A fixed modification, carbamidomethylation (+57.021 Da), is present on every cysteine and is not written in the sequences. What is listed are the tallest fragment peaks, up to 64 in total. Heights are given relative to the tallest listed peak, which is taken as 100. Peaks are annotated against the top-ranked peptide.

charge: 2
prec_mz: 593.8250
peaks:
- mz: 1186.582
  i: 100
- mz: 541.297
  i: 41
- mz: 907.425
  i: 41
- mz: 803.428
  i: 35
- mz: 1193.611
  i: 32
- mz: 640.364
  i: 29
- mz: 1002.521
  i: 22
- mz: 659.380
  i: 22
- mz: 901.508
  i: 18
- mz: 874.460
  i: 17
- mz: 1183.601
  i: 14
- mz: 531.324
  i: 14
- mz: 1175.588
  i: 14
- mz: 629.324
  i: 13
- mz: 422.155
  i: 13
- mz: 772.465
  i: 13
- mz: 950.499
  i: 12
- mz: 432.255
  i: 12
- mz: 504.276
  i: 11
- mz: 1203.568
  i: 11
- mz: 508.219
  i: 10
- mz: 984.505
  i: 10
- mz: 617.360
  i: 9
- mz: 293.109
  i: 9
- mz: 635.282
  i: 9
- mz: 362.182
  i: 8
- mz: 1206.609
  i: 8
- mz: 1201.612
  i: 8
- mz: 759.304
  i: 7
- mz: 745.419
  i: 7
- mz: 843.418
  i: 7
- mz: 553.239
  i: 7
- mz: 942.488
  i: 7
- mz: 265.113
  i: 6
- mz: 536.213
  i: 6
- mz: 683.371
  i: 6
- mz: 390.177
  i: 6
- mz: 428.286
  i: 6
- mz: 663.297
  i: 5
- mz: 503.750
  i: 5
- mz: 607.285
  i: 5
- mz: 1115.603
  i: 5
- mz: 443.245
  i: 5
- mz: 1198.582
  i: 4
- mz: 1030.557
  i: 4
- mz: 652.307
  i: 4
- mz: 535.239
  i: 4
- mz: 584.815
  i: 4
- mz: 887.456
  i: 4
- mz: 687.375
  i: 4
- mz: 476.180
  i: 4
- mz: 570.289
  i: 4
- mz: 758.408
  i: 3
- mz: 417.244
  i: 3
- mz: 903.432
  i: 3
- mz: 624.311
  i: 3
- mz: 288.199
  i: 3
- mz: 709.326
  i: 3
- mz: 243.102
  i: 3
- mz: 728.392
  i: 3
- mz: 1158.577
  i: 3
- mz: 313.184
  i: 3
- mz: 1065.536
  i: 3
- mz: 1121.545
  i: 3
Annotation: y2 288.199 | b3 313.184 | y3 417.244 | y4 504.276 | b5 570.289 | prec-18^2+ 584.815 | y5 617.360 | b6 683.371 | y6-17 728.392 | y6 745.419 | y7 874.460 | y8-18 984.505 | y8 1002.521 | y9 1115.603
Candidates:
1. ALQEQLSEIR (good, 90%)
Mods: none
Formula: C50H87N15O18
Calculated mass: 1185.6354 Da
Cleavages seen: 8 of 9
Species: Mus musculus
Measured neutral mass: 1185.635 Da
Residues whose order the peaks leave open: I9-R10

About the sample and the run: The sample derives from Mus musculus. Protease used: trypsin. MS used: timsTOF Pro 2. Fragment peaks have been charge-reduced to 1+ wherever their charge could be determined.